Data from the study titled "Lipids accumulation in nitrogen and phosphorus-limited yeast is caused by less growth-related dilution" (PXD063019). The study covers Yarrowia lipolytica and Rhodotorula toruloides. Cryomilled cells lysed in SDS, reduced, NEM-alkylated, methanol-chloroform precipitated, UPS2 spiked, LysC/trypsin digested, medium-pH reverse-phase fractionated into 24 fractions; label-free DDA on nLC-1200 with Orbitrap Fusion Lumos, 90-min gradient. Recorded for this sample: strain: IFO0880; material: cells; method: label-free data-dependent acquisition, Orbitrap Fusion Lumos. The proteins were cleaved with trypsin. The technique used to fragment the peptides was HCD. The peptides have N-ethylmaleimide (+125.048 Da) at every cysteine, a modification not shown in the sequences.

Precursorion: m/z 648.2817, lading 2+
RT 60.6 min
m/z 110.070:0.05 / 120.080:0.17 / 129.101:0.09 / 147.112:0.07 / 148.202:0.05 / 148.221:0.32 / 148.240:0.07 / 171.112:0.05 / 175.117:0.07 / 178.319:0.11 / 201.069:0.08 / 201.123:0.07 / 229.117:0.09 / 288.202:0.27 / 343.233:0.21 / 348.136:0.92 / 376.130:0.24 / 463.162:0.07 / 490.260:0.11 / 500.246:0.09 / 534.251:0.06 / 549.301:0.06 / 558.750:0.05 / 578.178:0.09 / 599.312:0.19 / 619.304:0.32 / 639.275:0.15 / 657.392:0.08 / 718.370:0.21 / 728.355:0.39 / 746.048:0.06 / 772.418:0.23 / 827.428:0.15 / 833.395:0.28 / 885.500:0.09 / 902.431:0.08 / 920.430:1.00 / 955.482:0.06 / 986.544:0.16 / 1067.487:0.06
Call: CFSDVESDLR
Reliability: firm, 99%
Also possible: nothing close
Chemical formula: C54H82N14O21S
Calculated monoisotopic mass: 1294.5500 Da
Matched intensity: 60%
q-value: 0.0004
Measured neutral mass: 1294.549 Da
Residues whose order the peaks leave open: S7-D8
Annotation: {"120.080": "imm(F)", "175.117": "y_1", "201.069": "a_1", "201.123": "internal VE-CO", "229.117": "internal VE", "288.202": "y_2", "348.136": "a_2", "376.130": "b_2", "463.162": "b_3", "490.260": "y_4", "534.251": "y_9++", "619.304": "y_5", "639.275": "p-H2O++", "718.370": "y_6", "833.395": "y_7", "920.430": "y_8", "1067.487": "y_9"}